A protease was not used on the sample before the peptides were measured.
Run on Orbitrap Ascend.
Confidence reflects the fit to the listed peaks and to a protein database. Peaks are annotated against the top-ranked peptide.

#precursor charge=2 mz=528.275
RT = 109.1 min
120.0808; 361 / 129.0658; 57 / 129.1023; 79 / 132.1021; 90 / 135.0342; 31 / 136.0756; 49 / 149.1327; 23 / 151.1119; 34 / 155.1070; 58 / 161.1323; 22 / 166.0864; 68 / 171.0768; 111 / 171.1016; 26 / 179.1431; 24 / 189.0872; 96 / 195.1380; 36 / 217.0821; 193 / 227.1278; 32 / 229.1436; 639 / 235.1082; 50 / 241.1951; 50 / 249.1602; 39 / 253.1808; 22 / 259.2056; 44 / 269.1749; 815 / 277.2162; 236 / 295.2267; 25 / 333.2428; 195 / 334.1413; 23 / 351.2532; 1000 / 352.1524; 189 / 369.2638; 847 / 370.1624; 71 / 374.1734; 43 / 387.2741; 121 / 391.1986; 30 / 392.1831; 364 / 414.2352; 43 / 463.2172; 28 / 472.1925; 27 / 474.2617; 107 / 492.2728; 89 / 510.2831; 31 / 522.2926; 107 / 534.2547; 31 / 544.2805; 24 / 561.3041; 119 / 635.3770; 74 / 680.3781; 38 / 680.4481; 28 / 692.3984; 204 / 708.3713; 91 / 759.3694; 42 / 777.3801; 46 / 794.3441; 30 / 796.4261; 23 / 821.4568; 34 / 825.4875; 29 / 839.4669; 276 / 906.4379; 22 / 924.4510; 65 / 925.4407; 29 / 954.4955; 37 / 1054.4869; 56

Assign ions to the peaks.
Imm-F 120.0808; y1 132.1021; a2 189.0872; b2 217.0821; internal KDF 391.1986; internal GLKD 414.2352; y4 522.2926; b5 534.2547; y5 635.3770; y6 692.3984; b7-H2O 759.3694; b7 777.3801; y7-H2O 821.4568; y7 839.4669; b8-H2O 906.4379; b8 924.4510; y8 954.4955

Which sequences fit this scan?
TDFGLKDFL
Posterior probability: 0.99
Not ruled out: n/a

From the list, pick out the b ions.
b2, b5, b7 and b8.

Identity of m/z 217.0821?
m/z 217.0821 is assigned as b2, that is, the first 2 residues (TD), charge 1+.